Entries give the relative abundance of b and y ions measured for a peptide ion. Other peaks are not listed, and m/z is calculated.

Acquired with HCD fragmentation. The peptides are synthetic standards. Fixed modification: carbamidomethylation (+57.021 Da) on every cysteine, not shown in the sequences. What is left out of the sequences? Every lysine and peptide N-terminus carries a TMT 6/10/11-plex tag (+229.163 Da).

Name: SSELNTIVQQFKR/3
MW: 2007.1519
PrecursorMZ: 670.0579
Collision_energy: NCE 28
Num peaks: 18
175.119 854 y1
317.202 579 b1
468.285 232 y5 2+
517.819 203 y6 2+
533.277 840 b3
574.361 246 y7 2+
624.885 188 y8 2+
646.361 724 b4
681.906 304 y9 2+
738.448 637 y10 2+
760.404 507 b5
846.486 449 y12 2+
861.452 709 b6
917.527 999 b12 2+
935.562 217 y5
974.536 188 b7
1034.631 261 y6
1073.604 217 b8

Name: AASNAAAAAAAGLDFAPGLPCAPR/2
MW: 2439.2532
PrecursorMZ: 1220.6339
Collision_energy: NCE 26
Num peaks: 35
175.119 50 y1
272.172 140 y2
301.207 140 b1
343.209 40 y3
372.244 170 b2
459.276 120 b3
573.319 130 b4
600.292 859 y5
644.357 320 b5
713.376 40 y6
715.394 390 b6
770.398 40 y7
786.431 460 b7
857.468 579 b8
867.451 999 y8
928.505 529 b9
938.488 240 y9
999.542 440 b10
1070.579 460 b11
1085.556 689 y10
1127.601 100 b12
1200.583 190 y11
1240.685 140 b13
1313.667 60 y12
1355.712 410 b14
1370.688 290 y13
1441.726 210 y14
1502.780 90 b15
1512.763 190 y15
1573.817 340 b16
1583.800 130 y16
1654.837 120 y17
1725.874 70 y18
1796.911 30 y19
1840.975 60 b19

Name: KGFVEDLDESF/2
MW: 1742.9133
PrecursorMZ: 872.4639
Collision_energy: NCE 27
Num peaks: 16
166.086 50 y1
253.118 90 y2
382.161 10 y3
510.318 140 b5 2+
567.832 769 b6 2+
587.428 50 b1
624.374 180 b7 2+
681.887 999 b8 2+
746.408 729 b9 2+
789.924 400 b10 2+
791.518 30 b3
890.586 30 b4
1019.629 20 b5
1134.656 30 b6
1247.740 20 b7
1362.767 30 b8

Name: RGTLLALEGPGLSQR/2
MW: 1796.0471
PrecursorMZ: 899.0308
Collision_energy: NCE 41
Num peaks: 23
175.119 999 y1
303.178 150 y2
386.271 310 b1
390.210 110 y3
443.293 80 b2
477.819 170 b7 2+
503.294 110 y4
542.340 240 b8 2+
570.851 260 b9 2+
647.888 320 b11 2+
657.368 190 y6
704.430 80 b12 2+
714.389 979 y7
770.509 70 b5
811.975 140 b14 2+
841.546 260 b6
843.432 130 y8
954.630 130 b7
956.516 120 y9
1027.553 150 y10
1083.672 300 b8
1140.694 260 b9
1411.790 190 y14

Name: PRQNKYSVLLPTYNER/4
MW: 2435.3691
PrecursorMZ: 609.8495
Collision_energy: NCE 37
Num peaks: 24
175.119 340 y1
242.166 20 b2 2+
304.162 20 y2
361.566 40 b5 3+
390.188 200 y6 2+
415.920 40 b6 3+
418.204 70 y3
444.931 340 b7 3+
477.954 400 b8 3+
483.324 20 b2
515.649 639 b9 3+
541.845 20 b5 2+
553.343 200 b10 3+
581.268 230 y4
623.377 80 b6 2+
666.893 430 b7 2+
682.315 350 y5
716.427 589 b8 2+
754.760 20 b15 3+
772.969 509 b9 2+
779.368 999 y6
829.511 100 b10 2+
892.452 80 y7
1005.536 30 y8